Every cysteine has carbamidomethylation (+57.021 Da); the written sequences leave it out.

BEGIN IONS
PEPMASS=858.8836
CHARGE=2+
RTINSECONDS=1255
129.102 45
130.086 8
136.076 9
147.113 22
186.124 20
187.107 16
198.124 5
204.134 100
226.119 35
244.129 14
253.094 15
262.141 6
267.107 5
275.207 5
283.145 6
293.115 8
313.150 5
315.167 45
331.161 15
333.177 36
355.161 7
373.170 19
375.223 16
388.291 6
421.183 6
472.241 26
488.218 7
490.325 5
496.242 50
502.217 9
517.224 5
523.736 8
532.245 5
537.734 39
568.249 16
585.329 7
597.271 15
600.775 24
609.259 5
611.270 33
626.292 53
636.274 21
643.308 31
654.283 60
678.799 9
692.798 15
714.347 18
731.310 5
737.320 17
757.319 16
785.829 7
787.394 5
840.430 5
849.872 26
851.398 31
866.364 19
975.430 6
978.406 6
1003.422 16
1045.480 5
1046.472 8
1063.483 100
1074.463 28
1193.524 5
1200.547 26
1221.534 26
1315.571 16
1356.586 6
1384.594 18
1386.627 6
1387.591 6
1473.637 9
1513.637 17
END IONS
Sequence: GSVSADHPDHAFYEGK [firm, 99%]
Modified residues: none | Theoretical neutral mass: 1715.7540 Da | Precursor error: -0.8 ppm | Cleavages seen: 12 of 15 | Protein match: Acyl-CoA dehydrogenase (MXAN_4671, Q1D3D6) | Neutral mass: 1715.753 Da | Order not shown by the fragments: G1-V3, P8-D9
Labelled peaks:
- 204.134: y2
- 1063.483: y9
- 654.283: b7
- 626.292: a7
- 496.242: y4
- 315.167: y3-H2O
- 129.102: y1-H2O
- 537.734: b11++
- 333.177: y3
- 226.119: b3-H2O
- 611.270: b12++
- 643.308: y5
- 851.398: y7
- 1074.463: b11
- 1200.547: y10
- 849.872: p-H2O++
- 1221.534: b12
- 600.775: y10++
- 147.113: y1
- 636.274: b7-H2O
- 186.124: y2-H2O
- 866.364: b9
- 373.170: int(VSAD)
- 714.347: y6
- 1384.594: b13
- 1513.637: b14
- 737.320: y13++
- 1003.422: b10
- 568.249: int(PDHAF)
- 187.107: y2-NH3
- 1315.571: y11
- 757.319: b14++
- 692.798: b13++
- 331.161: b4
- 253.094: int(DH)
- 244.129: b3
- 1473.637: y13
- 136.076: immonium Y
- 502.217: b10++
- 130.086: y1-NH3
- 523.736: y9-NH3++
- 293.115: int(YE)
- 1046.472: a11
- 785.829: b15++
- 975.430: a10
- 421.183: int(ADHP)
- 313.150: b4-H2O
- 517.224: b6
- 1045.480: y9-H2O
- 532.245: y9++

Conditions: Sample: Myxococcus xanthus DK 1622. Conditions of this sample: strain: DK1622 derivative. Enzyme: trypsin. MS/MS acquired on Q Exactive.